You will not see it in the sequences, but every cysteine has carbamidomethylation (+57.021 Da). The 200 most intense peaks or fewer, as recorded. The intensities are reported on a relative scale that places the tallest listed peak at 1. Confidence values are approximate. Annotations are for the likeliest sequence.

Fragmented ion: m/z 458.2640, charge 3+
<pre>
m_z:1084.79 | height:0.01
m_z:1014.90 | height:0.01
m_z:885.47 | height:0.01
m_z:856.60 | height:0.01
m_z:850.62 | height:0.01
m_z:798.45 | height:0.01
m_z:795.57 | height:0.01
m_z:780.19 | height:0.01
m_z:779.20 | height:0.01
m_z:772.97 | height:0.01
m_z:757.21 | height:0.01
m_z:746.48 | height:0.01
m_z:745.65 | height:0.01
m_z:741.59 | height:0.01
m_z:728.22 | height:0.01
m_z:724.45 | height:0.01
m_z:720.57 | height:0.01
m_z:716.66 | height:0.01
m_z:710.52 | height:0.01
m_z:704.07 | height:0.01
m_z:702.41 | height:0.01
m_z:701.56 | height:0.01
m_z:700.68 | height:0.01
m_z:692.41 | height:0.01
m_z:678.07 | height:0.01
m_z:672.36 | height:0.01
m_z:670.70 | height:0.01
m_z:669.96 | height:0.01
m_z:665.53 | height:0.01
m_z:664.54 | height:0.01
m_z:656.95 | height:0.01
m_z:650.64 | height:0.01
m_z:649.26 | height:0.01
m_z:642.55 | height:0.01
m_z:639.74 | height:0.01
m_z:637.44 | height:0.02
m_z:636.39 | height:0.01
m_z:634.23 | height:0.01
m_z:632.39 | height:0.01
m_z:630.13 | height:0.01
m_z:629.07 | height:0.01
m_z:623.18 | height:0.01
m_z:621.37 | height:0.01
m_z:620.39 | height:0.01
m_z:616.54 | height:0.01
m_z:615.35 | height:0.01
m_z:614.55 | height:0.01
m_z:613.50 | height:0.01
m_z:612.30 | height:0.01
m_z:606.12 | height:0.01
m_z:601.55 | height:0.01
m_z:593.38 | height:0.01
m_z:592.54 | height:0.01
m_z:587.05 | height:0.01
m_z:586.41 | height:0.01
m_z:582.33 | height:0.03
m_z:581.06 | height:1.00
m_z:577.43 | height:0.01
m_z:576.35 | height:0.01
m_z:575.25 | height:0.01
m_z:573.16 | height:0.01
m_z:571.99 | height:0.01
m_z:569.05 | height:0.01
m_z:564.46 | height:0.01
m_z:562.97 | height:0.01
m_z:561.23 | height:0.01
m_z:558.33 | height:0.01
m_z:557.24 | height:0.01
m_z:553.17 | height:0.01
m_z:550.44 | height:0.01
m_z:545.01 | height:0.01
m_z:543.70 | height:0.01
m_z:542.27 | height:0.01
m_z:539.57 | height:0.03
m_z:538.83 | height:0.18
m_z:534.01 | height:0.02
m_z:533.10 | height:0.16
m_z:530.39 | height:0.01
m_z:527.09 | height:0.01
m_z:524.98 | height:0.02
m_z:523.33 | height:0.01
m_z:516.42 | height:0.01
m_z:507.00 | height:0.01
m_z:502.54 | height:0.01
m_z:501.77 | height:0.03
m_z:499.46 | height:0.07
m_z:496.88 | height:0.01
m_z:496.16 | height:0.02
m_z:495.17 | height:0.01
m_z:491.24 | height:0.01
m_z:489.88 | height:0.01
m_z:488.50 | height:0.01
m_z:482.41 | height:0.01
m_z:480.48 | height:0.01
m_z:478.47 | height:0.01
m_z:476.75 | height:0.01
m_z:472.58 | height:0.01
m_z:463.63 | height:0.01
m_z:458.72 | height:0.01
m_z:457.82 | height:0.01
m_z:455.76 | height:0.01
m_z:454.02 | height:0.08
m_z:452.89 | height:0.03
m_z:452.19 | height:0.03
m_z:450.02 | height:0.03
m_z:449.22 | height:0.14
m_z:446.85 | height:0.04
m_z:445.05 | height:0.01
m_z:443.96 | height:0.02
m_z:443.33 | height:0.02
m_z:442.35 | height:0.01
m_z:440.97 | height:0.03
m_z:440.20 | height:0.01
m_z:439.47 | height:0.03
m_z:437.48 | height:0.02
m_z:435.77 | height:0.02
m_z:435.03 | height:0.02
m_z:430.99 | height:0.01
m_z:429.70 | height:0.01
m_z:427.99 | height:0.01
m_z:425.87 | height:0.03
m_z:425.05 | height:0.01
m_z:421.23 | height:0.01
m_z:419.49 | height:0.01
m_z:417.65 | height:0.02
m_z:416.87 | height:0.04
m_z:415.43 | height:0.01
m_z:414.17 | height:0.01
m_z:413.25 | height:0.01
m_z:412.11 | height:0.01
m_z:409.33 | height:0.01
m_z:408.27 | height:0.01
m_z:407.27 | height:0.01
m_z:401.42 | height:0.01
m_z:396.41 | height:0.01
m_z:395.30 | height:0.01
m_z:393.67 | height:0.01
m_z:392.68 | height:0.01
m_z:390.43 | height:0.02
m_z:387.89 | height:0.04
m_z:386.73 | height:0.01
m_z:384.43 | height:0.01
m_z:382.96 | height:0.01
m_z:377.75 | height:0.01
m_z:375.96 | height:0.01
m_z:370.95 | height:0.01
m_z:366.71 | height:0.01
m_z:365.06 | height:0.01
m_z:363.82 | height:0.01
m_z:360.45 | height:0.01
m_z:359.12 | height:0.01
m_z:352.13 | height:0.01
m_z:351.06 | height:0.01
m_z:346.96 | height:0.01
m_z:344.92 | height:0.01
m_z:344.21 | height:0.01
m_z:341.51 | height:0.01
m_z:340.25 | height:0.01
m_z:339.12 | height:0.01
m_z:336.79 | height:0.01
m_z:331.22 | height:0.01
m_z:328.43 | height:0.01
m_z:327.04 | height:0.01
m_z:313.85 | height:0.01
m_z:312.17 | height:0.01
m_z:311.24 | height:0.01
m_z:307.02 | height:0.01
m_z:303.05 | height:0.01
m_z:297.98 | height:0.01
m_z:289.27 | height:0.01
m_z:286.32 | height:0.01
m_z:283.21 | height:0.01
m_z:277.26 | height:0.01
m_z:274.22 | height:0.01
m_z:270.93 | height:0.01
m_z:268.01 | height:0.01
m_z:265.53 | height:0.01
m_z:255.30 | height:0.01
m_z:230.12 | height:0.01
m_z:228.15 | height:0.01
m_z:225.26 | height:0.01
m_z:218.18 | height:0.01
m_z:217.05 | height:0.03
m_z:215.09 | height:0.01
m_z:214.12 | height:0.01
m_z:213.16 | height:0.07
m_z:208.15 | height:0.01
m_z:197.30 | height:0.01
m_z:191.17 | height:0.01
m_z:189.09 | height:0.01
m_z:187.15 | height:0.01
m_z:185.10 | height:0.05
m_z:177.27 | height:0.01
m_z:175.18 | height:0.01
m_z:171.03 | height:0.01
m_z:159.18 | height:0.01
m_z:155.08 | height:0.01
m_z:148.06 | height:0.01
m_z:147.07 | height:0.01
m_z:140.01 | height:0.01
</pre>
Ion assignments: 581.06 y9++; 213.16 b2+; 499.46 y8++; 185.10 a2+; 425.87 y7++; 637.44 y10++
Candidate sequences:
  VLYFAPVHLWK, probability 0.98
Formula: C71H101N15O13
Calculated mass: 1371.7703 Da
Mass error: -0.1 ppm
Neutral mass: 1371.770 Da
Order taken from the database: A5-K11

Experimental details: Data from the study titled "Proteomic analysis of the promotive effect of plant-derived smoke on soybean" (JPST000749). Experimental condition: organism: Glycine max (soybean). Proteolytic enzyme: trypsin. Spectra were acquired on LTQ Orbitrap. Fragment masses are of low resolution, good to about 0.5 m/z.